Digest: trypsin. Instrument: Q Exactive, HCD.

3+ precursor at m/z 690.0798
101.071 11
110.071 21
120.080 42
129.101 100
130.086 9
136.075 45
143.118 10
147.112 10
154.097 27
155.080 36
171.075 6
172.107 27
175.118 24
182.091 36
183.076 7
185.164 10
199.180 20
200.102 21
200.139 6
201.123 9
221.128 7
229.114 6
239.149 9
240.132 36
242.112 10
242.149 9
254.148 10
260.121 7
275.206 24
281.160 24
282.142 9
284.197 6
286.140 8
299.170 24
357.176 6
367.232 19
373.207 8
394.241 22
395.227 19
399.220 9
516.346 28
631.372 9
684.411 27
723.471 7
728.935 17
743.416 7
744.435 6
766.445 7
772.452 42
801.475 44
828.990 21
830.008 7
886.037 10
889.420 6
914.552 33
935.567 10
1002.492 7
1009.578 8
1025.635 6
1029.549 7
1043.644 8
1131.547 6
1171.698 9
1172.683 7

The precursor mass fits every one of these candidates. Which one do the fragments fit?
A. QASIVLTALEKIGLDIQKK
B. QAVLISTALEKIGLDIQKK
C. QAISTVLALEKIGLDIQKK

Choose B, QAVLISTALEKIGLDIQKK.

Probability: 0.99
Explained peaks: a1 101.07, y1-H2O 129.10, y1-NH3 130.09, y1 147.11, a2 172.11, b2-H2O 182.09, b2-NH3 183.08, b2 200.10, int(IS) 201.12, int(LD) 229.11, int(STA-H2O) 242.11, int(IQ) 242.15, int(STA) 260.12, y2 275.21, b3-H2O 281.16, b3-NH3 282.14, int(AVL) 284.20, int(GLD) 286.14, b3 299.17, int(DIQ) 357.18, int(ISTA) 373.21, b4-H2O 394.24, b4-NH3 395.23, int(IGLD) 399.22, y4 516.35, y5 631.37, y13(2+) 728.94, b8-H2O 766.45, y14(2+) 772.45, y7 801.48, y15(2+) 828.99, y8 914.55, y9-NH3 1025.64, y10 1171.70